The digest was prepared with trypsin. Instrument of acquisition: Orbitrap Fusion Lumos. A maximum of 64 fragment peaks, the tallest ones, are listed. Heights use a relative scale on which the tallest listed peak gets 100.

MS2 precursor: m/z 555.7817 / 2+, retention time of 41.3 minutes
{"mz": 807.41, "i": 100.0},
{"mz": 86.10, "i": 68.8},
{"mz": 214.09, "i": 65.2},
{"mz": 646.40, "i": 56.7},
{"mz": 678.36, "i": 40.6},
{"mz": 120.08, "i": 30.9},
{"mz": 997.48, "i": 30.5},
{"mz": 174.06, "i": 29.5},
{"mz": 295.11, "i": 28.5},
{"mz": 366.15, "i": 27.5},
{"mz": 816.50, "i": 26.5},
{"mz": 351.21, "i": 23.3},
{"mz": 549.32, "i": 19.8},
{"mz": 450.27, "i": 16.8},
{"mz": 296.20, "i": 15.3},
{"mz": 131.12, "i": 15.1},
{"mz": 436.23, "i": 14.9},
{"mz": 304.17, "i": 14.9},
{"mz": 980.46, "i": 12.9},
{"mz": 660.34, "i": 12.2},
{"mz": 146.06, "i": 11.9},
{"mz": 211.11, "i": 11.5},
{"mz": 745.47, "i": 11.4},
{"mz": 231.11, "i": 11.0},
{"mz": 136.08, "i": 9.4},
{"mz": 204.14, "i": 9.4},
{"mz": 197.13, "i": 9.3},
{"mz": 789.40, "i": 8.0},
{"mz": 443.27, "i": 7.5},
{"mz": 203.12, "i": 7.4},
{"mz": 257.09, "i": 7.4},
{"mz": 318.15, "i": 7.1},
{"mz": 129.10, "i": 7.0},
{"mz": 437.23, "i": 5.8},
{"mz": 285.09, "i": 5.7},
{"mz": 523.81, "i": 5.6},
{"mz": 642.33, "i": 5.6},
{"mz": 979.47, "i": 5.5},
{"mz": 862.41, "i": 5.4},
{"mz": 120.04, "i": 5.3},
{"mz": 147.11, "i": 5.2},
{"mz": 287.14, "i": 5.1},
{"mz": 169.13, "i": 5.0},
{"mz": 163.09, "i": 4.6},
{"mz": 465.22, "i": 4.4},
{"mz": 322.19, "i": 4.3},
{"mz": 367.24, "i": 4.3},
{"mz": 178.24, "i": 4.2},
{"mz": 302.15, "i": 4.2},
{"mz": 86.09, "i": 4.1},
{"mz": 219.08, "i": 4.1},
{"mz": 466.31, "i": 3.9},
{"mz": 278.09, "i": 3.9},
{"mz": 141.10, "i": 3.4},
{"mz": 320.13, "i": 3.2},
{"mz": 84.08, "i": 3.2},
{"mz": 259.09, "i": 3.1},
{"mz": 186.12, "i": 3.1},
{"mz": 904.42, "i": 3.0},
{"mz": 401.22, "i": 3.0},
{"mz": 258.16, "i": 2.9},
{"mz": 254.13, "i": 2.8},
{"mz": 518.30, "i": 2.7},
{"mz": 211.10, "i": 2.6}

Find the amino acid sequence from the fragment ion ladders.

Precursor neutral mass is 1109.549 Da (m/z 555.7817, charge state 2+).

y fragments, read from the C-terminus, starting with one water and one proton (19.018):
y2 322.19: +303.17 = tentatively F + R, order unknown
y3 436.23: +114.04 = N
y4 549.32: +113.09 = L/I
y5 678.36: +129.04 = E
y6 807.41: +129.05 = E
y7 997.48: +190.07 = W(+3.99)
Final y -> MH+: 113.08 = L/I

These steps get as far as LW(kyn)EELN[303.17], leaving the gaps open. Read L as L or I.

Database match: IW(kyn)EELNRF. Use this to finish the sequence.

303.17 = RF (calculated 303.170)
Whole peptide: calculated 1109.551 Da, measured 1109.549.

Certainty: highly likely, 90%
Annotation:
mz,ion
322.19,y2
436.23,y3
549.32,y4
678.36,y5
807.41,y6
997.48,y7
304.17,b2
789.40,y6-H2O
979.47,y7-H2O
980.46,y7-NH3
259.09,int. EE
320.13,int. W(kyn)E
86.10,immonium L/I
120.08,immonium F